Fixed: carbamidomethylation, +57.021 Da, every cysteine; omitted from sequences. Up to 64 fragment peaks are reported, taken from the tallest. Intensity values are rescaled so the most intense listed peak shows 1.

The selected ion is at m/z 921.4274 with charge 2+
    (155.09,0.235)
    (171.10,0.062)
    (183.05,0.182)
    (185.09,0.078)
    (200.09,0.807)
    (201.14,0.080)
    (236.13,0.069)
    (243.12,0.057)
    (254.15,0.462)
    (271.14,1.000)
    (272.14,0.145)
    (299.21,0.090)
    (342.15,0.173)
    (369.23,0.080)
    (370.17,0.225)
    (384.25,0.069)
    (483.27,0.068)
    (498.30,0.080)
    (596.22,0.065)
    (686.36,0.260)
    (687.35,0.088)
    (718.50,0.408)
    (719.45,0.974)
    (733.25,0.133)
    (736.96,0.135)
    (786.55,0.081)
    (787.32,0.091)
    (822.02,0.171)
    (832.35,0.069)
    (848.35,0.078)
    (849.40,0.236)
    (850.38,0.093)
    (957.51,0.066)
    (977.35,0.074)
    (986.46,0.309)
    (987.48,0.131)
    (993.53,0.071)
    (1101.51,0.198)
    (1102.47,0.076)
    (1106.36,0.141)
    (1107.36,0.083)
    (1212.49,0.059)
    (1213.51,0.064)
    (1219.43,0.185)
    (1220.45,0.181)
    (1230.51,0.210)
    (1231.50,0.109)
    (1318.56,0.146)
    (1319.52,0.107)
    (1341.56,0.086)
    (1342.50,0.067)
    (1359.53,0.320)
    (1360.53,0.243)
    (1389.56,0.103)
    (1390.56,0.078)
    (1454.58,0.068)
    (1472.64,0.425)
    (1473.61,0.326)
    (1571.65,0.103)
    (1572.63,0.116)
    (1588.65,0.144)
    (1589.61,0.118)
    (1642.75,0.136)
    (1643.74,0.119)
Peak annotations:
b3	271.14
b2	200.09
y2	254.15
y12	1472.64
y11	1359.53
y8	986.46
y6	686.36
y11 13C	1360.53
y7	849.40
y1	155.09
b4	370.17
y10	1230.51
y9	1101.51
b2-17	183.05
a4	342.15
y14^2+	822.02
b14	1588.65
y14	1642.75
y12^2+	736.96
y8 13C	987.48
y14 13C	1643.74
b14 13C	1589.61
y10 13C	1231.50
y13 or b14-17	1571.65
y7 13C	850.38
y6 13C	687.35
y11-18	1341.56
y13^2+	786.55
y3	369.23
y4	498.30
y9 13C	1102.47
b9	993.53
y2-18	236.13
y7-17	832.35
y12-18	1454.58
b5	483.27
y10-18	1212.49
a3	243.12
Sequence: AQAVLEEDHYGMEDVK[+8.0142]
Probability: 99%
Runners-up: none
PTMs: a heavy SILAC label on K16; Calculated mass: 1840.8393 Da; Error: +0.5 ppm; Matched intensity: 65%; From protein: Lon protease homolog, mitochondrial (LONP1, P36776); Residues: 483-498; Protein's organism: Homo sapiens; Neutral mass: 1840.840 Da; Residues the ladder does not order: A1-Q2, G11-M12

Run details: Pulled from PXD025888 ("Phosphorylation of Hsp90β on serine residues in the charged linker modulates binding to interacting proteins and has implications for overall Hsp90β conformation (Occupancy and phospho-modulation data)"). Source organism: Homo sapiens. MS used: Orbitrap Fusion. Fragments were measured at unit resolution, so match them within 0.5 m/z.